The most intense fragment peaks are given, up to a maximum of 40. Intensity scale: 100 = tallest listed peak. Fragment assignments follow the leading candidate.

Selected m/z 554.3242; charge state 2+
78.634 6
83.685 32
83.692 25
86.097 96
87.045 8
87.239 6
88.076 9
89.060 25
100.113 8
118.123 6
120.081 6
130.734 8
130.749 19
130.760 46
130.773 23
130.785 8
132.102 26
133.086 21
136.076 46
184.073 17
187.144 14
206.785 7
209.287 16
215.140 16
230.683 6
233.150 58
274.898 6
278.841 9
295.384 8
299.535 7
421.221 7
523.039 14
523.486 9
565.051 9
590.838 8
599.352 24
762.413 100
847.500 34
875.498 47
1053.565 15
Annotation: y1 = 132.102; y2 = 233.150; b5 = 599.352; b6 = 762.413; b7 = 875.498; y2-H2O = 215.140; a7 = 847.500; L/I immonium = 86.097; Y immonium = 136.076
ID: DRTLIYITL
ID confidence: 0.75
Next best: LTDRIYLTL - 0.10
Another sequence also explains some of the peaks.

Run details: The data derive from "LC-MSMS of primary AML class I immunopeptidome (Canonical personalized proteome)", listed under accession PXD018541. Source organism: Homo sapiens. Recorded for this sample: material: leukemic blasts; clinical group: acute myeloid leukemia; extract: MHC class I peptides. The experiment did not involve protease digestion of the sample. Acquisition instrument: Q Exactive HF.